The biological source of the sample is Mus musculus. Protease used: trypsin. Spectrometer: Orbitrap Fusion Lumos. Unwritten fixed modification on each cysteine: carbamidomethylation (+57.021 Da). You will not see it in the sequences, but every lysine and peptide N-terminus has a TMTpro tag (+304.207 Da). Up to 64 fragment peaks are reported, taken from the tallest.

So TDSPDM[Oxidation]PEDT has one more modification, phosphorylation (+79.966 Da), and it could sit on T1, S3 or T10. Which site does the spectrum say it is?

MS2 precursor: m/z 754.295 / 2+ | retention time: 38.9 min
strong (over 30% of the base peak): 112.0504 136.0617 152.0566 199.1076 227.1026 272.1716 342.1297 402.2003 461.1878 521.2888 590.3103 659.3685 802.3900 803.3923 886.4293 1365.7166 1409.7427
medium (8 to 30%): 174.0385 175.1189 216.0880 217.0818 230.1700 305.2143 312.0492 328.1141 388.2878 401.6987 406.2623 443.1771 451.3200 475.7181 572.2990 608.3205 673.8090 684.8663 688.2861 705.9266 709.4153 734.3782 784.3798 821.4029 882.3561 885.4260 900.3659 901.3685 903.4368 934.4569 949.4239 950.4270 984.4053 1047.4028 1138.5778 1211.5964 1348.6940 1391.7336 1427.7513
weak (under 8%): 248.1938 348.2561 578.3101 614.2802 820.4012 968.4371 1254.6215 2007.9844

S3 fits b1 at 406.2623 and b2 at 521.2888; the alternative, T1, fails to. The evidence from y4 at 461.1878, b5 at 900.3659 and b6 at 1047.4028 fits S3 and not T10. The site turns out to be S3: TDS[Phospho]PDM[Oxidation]PEDT.

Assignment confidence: 99%
Matched peaks: 342.1297 [PED internal], 590.3103 [b3-H3PO4], 461.1878 [y4], 802.3900 [b5-H3PO4], 521.2888 [b2], 901.3685 [b5 isotope], 900.3659 [b5], 305.2143 [whole tag], 406.2623 [b1], 443.1771 [y4-H2O], 1047.4028 [b6], 949.4239 [b6-H3PO4], 217.0818 [y2-H2O], 688.2861 [b3], 882.3561 [b5-H2O]